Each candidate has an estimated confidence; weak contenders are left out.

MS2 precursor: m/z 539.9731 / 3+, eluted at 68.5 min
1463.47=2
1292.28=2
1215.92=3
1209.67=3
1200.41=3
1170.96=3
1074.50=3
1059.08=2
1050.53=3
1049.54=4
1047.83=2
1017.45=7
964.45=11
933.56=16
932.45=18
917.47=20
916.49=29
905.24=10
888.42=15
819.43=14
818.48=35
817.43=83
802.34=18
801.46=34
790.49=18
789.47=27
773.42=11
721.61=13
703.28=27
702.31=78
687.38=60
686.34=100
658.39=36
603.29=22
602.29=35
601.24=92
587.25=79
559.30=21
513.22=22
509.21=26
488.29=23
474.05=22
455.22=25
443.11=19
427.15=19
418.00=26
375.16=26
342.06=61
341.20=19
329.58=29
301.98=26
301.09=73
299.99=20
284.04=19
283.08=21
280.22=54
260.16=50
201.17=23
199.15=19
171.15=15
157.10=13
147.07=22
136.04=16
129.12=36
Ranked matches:
1. AIRFVVMVTPEDLK	firm
Modifications: none
Precursor mass error: +0.9 ppm
Matched intensity: 60%
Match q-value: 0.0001
Observed mass: 1616.897 Da
What each peak is: y1 +K at 147.07; y2 +L at 260.16; y3 +D at 375.16; y5 +PE at 601.24; y5++ at 301.09; y6 +T at 702.31; y7 +V at 801.46; y8 +M at 932.45; b3 +AIR at 341.20; b3++ at 171.15; b4 +F at 488.29; b5 +V at 587.25; b6 +V at 686.34; b7 +M at 817.43; b8 +V at 916.49; b9 +T at 1017.45; b9++ at 509.21; y1-H2O at 129.12; a2 at 157.10; a5 at 559.30; a6 at 658.39; y5 M+1 at 602.29; y6 M+1 at 703.28; y7 M+1 at 802.34; b7 M+1 at 818.48; b8 M+1 at 917.47

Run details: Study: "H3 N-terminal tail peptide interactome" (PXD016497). The sample derives from Xenopus laevis. Experimental condition: material: egg extract; extract: biotinylated H3.3 N-terminal tail peptide pull-down, streptavidin beads. The sample was digested using trypsin. The instrument in this experiment was Orbitrap Fusion; ions were fragmented by HCD. Fragment masses are of low resolution, good to about 0.5 m/z.